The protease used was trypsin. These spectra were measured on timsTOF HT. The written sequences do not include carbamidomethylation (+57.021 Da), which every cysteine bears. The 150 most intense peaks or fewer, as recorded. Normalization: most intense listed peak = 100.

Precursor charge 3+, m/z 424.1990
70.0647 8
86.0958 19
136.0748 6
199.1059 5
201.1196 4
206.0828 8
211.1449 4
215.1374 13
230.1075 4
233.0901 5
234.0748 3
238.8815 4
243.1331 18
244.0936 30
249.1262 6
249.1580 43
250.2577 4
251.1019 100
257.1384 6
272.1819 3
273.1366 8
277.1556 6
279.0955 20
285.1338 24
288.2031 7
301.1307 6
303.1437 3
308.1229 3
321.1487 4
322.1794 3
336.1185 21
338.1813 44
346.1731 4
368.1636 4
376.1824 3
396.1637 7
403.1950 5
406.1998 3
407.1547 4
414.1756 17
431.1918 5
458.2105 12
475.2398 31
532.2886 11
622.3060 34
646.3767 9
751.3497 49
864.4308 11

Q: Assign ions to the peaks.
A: y(2) +YR at 338.1813, y(3) +H at 475.2398, y(4) +F at 622.3060, y(5) +E at 751.3497, y(5)++ at 376.1824, y(6) +I at 864.4308, b(3) +AGD at 244.0936, b(4) +Y at 407.1547, y(3)-NH3 at 458.2105, y(4)-NH3++ at 303.1437, int(GDY) at 336.1185, int(EFH-H2O) at 396.1637, int(EFH) at 414.1756, imm(L/I) at 86.0958, imm(Y) at 136.0748

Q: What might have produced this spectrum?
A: AGDYIEFHYR (very strong, 99%)

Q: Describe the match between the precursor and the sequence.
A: Taking 424.1999 as the calculated m/z, the error equals -2.1 ppm.

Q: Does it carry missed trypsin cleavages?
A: No site was missed.